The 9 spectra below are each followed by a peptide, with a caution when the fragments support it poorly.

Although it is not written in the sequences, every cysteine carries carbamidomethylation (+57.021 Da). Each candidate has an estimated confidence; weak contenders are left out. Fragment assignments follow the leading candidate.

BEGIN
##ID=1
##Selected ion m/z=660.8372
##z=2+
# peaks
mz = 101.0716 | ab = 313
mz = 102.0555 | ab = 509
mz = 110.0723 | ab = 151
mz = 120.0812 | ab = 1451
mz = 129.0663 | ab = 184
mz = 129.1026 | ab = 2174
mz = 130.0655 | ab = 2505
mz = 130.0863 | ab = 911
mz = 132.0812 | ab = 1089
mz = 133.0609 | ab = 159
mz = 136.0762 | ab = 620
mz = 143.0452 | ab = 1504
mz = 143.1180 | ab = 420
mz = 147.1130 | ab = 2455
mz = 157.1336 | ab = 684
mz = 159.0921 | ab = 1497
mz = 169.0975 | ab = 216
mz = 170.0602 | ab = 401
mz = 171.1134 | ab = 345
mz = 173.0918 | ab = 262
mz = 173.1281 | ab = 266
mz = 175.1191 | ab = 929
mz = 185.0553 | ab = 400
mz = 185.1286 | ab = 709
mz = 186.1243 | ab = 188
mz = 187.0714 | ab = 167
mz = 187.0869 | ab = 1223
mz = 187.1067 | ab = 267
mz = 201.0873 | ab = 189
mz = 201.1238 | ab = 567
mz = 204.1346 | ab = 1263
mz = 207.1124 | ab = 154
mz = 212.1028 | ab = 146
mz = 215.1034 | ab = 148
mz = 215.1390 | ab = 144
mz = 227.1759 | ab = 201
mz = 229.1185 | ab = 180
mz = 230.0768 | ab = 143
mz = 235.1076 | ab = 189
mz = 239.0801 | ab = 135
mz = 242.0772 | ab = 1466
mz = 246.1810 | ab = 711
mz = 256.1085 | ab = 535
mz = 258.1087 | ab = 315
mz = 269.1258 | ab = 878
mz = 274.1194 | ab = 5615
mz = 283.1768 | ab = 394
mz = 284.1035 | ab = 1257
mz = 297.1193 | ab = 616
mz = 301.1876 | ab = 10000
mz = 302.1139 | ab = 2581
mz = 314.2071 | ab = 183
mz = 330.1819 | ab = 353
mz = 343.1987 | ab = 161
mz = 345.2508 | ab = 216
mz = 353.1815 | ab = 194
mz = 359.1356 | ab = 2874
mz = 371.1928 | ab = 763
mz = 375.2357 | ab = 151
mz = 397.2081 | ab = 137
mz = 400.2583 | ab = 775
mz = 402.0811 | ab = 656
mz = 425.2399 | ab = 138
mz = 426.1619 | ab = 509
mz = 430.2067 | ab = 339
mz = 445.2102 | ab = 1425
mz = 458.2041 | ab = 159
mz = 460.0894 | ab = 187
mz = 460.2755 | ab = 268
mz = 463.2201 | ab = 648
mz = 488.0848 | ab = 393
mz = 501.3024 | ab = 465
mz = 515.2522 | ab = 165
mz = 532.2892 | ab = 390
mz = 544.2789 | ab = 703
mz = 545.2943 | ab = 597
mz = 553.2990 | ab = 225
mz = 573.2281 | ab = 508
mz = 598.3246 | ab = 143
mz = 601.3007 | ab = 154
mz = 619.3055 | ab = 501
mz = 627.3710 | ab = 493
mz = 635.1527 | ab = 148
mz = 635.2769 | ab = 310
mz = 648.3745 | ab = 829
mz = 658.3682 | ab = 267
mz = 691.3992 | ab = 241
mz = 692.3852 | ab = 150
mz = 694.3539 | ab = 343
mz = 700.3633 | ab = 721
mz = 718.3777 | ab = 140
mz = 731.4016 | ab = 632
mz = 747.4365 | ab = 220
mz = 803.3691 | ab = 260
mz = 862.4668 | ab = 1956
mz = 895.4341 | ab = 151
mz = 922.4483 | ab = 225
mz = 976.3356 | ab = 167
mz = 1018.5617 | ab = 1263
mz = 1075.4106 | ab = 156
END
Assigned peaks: -
Rank 1: unassigned

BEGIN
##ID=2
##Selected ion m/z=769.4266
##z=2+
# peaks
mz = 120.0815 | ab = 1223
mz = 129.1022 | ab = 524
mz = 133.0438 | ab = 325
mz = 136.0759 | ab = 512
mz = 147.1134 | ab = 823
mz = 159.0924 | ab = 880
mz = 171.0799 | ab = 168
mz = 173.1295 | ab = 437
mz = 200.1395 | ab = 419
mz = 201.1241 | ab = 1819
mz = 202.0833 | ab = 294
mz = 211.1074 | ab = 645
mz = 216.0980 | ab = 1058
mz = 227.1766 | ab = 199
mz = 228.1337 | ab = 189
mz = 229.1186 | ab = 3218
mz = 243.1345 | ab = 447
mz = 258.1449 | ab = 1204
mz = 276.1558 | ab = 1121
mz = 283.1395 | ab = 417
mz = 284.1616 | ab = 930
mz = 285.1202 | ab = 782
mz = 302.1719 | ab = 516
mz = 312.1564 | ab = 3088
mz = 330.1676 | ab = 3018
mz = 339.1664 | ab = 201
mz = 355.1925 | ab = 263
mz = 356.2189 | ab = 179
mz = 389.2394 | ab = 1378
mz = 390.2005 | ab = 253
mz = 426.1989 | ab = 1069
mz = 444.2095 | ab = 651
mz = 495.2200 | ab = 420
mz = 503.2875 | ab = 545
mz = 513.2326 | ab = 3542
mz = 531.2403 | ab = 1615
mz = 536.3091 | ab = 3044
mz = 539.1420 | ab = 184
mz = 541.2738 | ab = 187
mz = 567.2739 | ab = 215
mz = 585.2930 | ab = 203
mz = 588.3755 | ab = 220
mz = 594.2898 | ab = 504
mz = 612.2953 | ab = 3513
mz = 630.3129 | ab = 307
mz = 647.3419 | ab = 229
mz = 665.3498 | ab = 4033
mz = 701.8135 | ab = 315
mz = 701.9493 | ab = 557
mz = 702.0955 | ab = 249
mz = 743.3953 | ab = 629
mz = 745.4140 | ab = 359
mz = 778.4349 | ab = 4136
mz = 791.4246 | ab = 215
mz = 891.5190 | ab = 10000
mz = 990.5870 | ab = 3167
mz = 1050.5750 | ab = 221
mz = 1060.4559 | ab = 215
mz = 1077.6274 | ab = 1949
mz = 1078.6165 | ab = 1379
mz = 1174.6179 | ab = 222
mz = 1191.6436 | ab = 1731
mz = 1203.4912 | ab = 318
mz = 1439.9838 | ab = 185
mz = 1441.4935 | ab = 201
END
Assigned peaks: -
Rank 1: no confident match

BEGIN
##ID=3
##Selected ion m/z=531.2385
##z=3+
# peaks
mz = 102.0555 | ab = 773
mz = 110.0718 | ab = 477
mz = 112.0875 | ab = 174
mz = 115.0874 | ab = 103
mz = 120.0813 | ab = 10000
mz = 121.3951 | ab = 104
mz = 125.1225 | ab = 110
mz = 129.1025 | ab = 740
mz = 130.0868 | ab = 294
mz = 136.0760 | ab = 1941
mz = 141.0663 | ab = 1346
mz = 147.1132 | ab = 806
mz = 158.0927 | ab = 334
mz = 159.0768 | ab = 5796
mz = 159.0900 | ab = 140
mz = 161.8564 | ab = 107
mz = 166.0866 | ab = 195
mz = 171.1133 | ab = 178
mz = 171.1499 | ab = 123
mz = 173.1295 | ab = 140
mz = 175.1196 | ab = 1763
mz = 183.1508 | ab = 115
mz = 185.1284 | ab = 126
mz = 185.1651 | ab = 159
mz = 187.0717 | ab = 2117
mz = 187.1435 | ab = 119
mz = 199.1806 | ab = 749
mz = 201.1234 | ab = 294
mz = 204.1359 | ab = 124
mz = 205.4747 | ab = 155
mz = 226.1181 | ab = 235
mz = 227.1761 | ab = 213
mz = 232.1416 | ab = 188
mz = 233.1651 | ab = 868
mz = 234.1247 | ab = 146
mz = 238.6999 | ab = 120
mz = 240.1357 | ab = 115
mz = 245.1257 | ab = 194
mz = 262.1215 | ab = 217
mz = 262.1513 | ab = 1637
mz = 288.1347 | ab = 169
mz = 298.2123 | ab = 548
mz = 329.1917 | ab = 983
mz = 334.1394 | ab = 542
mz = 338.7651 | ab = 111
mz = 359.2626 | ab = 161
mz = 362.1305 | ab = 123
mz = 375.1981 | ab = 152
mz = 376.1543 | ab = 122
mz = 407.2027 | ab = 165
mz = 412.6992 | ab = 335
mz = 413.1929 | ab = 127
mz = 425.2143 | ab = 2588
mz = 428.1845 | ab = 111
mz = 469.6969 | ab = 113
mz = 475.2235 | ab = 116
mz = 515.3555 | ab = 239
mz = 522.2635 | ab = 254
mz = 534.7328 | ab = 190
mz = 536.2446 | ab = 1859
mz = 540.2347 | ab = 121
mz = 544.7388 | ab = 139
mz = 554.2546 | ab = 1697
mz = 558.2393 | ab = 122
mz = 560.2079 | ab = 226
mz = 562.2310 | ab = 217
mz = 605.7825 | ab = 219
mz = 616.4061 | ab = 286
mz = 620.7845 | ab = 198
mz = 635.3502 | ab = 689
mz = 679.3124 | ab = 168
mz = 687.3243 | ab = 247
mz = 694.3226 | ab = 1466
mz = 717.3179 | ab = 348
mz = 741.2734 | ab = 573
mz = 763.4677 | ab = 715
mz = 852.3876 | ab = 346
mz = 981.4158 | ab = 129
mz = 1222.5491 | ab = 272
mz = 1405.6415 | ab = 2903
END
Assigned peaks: -
Rank 1: no reliable match

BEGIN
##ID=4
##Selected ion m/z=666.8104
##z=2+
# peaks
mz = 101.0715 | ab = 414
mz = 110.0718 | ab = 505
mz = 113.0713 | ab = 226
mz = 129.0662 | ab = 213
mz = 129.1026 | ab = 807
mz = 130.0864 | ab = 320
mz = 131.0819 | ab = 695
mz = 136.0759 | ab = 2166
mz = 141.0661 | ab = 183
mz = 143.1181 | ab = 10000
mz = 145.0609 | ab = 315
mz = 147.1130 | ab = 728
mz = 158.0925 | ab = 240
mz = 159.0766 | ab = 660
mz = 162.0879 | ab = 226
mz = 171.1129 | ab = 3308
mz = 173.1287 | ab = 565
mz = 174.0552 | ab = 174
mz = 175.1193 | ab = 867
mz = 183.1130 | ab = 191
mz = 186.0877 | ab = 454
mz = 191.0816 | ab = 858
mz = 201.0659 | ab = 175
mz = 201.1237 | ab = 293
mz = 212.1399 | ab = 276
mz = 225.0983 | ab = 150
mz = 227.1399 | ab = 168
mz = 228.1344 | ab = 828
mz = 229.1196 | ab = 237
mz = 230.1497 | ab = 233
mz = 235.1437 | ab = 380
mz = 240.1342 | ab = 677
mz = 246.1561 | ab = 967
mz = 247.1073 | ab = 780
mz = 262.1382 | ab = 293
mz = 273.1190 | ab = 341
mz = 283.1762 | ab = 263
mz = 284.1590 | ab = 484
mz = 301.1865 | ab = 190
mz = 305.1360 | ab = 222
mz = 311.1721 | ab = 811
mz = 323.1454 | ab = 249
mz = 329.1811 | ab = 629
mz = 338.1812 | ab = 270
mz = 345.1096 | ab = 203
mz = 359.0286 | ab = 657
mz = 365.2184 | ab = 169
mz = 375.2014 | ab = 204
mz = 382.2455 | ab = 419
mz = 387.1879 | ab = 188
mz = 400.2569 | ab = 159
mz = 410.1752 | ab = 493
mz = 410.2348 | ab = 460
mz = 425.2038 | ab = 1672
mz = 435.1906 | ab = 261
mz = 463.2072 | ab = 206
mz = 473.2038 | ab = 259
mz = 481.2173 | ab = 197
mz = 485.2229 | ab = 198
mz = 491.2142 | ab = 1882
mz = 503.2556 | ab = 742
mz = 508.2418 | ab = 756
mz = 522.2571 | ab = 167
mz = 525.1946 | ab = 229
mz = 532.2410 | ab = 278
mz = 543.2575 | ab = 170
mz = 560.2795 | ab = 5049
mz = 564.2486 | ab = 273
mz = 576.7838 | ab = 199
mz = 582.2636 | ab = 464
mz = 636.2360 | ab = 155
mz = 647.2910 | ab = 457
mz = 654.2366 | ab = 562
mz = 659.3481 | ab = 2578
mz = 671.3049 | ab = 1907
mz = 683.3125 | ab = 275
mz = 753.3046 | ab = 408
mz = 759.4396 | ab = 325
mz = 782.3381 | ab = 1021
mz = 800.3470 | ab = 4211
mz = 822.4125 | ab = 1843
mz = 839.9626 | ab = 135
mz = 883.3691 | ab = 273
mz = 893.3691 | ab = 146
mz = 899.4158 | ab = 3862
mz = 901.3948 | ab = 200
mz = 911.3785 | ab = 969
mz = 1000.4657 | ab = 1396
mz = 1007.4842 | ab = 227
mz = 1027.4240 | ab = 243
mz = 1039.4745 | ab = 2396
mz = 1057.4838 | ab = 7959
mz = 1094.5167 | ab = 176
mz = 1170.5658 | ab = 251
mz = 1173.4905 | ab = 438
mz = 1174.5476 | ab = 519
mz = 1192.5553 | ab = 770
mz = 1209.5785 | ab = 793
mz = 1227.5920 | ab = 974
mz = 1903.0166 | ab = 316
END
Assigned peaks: -
Rank 1: no confident match

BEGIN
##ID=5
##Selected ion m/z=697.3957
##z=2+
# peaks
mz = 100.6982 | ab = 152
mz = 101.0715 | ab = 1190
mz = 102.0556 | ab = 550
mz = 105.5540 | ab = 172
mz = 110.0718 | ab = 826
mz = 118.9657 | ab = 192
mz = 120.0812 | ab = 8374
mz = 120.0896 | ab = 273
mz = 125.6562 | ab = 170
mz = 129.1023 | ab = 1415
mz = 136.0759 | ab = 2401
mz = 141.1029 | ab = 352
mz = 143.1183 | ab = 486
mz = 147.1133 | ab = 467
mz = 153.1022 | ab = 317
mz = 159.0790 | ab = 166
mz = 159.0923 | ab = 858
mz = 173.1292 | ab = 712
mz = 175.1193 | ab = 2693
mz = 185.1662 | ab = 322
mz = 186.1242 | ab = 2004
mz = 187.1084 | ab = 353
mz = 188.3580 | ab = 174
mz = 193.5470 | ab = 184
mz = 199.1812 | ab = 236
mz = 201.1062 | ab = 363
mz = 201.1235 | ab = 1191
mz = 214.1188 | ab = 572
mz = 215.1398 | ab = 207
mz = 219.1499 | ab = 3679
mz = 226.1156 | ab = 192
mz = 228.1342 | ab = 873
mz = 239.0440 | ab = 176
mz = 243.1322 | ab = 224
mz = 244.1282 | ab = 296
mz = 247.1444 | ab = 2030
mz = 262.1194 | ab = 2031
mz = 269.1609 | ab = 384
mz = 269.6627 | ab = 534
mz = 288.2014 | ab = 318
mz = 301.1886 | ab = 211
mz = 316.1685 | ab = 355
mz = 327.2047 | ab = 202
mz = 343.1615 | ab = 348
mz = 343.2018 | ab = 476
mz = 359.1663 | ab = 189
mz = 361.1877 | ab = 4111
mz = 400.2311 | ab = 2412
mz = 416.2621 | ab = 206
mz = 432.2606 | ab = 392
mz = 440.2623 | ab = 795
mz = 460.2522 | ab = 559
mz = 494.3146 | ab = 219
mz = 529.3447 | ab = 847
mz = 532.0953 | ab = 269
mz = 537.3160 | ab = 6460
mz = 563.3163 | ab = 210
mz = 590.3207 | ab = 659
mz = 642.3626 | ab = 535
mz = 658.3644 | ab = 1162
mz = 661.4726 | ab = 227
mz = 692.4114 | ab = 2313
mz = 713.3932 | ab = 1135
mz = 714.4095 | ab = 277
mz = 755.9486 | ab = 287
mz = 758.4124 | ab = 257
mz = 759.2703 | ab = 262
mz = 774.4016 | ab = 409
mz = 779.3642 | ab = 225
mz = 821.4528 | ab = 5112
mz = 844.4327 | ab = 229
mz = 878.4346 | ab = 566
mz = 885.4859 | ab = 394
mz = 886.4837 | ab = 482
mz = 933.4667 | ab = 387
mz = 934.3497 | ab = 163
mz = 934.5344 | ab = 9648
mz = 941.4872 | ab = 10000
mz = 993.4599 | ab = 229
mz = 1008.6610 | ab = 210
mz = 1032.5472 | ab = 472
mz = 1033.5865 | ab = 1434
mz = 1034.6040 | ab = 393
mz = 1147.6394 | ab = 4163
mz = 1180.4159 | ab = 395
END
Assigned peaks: -
Rank 1: unknown

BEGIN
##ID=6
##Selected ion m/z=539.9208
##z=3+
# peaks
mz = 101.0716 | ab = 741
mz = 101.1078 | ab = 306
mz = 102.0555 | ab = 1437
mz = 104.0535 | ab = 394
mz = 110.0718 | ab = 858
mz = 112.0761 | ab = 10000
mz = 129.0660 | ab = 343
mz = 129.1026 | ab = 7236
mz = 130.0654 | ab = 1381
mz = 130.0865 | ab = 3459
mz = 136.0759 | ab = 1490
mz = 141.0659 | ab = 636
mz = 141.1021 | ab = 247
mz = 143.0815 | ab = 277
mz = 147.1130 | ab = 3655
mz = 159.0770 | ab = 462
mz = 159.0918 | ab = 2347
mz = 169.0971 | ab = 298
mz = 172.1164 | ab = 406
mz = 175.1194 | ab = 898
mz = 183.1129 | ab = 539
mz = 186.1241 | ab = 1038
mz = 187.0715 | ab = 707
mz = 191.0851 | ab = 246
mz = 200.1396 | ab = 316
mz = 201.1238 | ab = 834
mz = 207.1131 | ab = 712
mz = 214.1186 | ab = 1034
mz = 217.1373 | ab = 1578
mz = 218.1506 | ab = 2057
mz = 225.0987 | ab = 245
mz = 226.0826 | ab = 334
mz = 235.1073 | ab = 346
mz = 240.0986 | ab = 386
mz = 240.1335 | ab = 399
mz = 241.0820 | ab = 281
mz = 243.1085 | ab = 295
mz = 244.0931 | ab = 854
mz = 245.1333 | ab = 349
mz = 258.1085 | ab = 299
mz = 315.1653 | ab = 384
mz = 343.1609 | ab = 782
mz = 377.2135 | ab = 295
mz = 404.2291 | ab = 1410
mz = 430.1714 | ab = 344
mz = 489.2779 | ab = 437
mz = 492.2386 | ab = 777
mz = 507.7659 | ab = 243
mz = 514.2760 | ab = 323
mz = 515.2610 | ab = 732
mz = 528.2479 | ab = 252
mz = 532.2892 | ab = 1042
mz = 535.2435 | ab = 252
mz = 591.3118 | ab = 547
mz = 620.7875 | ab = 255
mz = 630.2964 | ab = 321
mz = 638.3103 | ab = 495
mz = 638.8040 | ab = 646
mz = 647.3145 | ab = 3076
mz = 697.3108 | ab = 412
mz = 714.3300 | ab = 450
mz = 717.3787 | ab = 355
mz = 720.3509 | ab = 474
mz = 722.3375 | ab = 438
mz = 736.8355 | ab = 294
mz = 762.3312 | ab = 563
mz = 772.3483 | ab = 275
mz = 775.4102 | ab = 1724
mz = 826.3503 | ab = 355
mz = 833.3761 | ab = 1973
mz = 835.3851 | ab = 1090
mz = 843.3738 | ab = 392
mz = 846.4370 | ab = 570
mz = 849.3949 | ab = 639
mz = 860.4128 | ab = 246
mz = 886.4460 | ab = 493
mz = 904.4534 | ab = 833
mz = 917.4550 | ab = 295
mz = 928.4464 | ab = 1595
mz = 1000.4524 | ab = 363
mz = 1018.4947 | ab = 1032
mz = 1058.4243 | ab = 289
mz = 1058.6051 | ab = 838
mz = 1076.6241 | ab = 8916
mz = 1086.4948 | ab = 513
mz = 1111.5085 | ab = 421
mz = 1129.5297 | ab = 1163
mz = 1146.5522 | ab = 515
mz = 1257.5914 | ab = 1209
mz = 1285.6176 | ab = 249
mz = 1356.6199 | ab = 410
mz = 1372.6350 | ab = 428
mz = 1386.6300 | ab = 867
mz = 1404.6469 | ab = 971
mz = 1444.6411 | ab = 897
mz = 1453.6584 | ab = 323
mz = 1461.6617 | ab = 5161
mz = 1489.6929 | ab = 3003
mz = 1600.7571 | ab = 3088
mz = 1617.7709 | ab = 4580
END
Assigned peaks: -
Rank 1: unassigned

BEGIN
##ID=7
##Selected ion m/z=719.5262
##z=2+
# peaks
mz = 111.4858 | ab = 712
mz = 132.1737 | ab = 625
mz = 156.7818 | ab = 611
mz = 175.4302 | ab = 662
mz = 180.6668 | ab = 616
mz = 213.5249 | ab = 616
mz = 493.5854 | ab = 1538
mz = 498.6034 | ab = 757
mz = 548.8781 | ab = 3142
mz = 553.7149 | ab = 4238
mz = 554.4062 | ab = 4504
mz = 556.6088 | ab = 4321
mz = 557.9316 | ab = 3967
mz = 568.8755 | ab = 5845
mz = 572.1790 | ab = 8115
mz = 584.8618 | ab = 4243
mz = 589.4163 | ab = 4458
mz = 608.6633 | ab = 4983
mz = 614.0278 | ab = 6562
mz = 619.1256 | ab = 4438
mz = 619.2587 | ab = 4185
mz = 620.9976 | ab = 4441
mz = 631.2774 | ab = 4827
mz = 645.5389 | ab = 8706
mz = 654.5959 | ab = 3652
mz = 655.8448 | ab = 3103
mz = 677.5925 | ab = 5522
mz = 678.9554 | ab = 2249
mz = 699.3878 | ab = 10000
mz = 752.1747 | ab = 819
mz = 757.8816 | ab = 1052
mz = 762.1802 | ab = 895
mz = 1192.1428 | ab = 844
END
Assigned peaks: -
Rank 1: no reliable match

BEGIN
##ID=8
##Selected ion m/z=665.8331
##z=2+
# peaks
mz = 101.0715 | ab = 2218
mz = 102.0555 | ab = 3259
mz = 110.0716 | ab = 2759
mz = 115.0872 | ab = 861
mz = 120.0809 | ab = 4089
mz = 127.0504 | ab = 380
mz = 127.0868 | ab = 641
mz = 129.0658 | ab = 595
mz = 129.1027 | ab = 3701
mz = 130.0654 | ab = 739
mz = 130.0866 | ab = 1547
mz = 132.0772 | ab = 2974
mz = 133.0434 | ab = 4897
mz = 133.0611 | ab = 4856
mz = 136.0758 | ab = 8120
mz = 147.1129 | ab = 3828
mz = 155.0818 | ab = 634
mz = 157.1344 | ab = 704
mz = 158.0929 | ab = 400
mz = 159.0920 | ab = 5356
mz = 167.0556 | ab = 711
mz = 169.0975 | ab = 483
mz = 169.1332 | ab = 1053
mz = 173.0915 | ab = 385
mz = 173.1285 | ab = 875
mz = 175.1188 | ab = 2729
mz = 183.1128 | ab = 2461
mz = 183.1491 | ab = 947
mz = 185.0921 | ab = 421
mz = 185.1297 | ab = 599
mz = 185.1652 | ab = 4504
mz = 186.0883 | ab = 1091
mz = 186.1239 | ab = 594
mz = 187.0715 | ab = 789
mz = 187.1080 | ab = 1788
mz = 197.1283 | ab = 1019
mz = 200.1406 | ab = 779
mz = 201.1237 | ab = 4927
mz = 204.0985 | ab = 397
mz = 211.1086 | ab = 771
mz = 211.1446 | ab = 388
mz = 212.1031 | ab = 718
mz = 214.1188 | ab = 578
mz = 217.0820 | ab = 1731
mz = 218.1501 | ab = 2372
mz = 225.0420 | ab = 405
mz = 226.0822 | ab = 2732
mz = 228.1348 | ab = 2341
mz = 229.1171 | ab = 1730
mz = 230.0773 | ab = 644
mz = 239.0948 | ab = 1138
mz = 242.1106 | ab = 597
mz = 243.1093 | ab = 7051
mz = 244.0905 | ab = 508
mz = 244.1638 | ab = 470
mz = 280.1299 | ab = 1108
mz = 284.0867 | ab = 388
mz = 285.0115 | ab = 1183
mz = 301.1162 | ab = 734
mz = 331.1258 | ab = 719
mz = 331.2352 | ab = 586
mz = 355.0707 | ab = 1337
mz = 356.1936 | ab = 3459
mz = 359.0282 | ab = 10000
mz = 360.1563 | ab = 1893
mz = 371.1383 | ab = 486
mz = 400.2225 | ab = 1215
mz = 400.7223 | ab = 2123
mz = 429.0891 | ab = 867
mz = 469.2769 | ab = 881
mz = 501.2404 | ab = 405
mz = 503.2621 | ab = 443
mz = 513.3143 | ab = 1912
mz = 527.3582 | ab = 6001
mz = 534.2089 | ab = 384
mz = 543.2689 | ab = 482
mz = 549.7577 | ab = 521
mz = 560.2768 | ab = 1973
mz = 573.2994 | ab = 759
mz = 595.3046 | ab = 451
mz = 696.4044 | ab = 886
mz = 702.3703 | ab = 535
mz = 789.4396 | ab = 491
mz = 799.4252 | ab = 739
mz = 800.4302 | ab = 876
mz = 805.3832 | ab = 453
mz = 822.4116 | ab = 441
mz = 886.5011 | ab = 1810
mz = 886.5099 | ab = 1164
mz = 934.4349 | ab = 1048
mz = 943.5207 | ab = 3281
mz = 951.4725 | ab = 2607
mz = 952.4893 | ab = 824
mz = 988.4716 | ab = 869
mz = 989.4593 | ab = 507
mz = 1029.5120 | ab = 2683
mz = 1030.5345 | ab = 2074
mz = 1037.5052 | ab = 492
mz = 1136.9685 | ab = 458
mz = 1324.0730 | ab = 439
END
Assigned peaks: -
Rank 1: unidentified

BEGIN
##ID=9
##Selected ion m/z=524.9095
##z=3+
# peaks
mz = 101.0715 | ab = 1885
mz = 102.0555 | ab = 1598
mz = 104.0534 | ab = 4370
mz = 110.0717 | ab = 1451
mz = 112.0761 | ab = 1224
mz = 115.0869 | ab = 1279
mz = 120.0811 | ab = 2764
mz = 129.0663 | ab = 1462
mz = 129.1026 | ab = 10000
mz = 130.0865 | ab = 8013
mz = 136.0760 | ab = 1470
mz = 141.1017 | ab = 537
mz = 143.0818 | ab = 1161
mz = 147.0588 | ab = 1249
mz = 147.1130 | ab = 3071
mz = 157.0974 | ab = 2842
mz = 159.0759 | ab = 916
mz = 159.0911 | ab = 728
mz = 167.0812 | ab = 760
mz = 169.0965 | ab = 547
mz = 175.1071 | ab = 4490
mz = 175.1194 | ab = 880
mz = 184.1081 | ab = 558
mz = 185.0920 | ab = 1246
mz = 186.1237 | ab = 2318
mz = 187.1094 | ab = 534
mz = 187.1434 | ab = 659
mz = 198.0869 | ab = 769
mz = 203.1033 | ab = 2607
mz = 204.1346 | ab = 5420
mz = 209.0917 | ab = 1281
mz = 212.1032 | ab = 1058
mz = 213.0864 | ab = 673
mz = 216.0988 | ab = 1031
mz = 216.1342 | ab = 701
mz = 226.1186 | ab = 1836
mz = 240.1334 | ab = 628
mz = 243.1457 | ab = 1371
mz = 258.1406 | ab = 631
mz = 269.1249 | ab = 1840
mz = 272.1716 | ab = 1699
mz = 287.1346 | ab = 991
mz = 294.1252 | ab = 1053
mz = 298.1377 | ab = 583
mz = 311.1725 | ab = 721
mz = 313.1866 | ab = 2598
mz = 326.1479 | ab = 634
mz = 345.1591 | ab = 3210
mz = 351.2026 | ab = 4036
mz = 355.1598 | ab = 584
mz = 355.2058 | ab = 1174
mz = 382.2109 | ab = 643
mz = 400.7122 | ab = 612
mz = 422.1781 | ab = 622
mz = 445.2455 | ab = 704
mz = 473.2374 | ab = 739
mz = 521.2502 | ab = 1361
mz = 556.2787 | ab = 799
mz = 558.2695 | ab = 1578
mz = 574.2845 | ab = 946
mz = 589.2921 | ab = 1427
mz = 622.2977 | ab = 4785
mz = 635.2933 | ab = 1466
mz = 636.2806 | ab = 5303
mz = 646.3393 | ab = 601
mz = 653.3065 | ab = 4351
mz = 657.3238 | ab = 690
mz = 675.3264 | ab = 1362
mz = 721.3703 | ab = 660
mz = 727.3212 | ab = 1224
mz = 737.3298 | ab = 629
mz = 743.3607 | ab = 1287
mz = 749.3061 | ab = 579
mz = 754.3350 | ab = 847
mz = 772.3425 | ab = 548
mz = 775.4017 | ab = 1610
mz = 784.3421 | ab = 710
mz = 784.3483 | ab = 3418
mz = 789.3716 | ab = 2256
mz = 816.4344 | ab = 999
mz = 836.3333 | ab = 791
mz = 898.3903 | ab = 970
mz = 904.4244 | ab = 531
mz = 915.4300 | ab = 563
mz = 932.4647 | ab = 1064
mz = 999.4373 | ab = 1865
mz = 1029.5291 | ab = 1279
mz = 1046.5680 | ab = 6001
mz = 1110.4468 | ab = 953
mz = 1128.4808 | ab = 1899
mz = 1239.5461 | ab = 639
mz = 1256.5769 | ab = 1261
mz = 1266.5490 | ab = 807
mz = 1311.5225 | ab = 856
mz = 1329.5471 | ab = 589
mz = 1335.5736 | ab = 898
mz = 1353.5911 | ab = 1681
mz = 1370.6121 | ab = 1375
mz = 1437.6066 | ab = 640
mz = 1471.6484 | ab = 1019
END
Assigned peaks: -
Rank 1: no reliable match

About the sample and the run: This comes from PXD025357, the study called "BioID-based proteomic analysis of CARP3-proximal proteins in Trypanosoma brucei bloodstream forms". The sample was taken from Trypanosoma brucei. BioID streptavidin enrichment; short SDS-PAGE single band, reduction, alkylation, in-gel trypsin digest; nanoLC C18 108 min gradient on Q Exactive, positive mode, top-12 data-dependent HCD. The proteins had been digested by trypsin. The measurements were made on Q Exactive. The peak lists were processed by MaxQuant, which moves fragments of known charge to their 1+ m/z.